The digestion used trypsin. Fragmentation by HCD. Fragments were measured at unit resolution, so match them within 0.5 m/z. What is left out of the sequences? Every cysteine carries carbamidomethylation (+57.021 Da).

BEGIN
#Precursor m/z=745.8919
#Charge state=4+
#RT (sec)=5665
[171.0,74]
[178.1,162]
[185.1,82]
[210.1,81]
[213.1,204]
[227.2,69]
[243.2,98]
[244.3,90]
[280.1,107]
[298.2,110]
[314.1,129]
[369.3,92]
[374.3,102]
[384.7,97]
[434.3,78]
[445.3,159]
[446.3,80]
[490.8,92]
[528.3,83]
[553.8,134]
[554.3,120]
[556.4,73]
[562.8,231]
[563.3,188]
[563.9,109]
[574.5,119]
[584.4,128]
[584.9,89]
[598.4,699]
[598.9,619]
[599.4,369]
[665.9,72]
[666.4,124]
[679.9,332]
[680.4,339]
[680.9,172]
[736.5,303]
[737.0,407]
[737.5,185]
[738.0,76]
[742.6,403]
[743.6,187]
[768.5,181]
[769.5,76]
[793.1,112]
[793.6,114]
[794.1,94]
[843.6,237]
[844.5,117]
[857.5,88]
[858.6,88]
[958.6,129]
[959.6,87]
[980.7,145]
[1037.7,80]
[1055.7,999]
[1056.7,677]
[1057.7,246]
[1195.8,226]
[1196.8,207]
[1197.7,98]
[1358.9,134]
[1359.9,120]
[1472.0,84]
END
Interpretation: HRDFPDVLSGAYIIEVIPDTPAEAGGLK
Confidence: low
Competing matches: HRDFPDVISGAYIIEVIPDTPAEAGGLK (low)
Interpreted peaks under the best match: y_4 374.3, b_6++ 384.7, b_7++ 434.3, y_5 445.3, b_4 556.4, y_6 574.5, y_12++ 584.9, b_11++ 598.4, b_12++ 679.9, b_13++ 736.5, y_8 742.6, y_8 iso1 743.6, b_6 768.5, b_6 iso1 769.5, b_14++ 793.1, y_9 843.6, y_9 iso1 844.5, b_15++ 857.5, y_10 958.6, y_10 iso1 959.6, b_8 980.7, y_11-H2O 1037.7, y_11 1055.7, y_11 iso1 1056.7, b_11 1195.8, b_11 iso1 1196.8, b_12 1358.9, b_12 iso1 1359.9, b_13 1472.0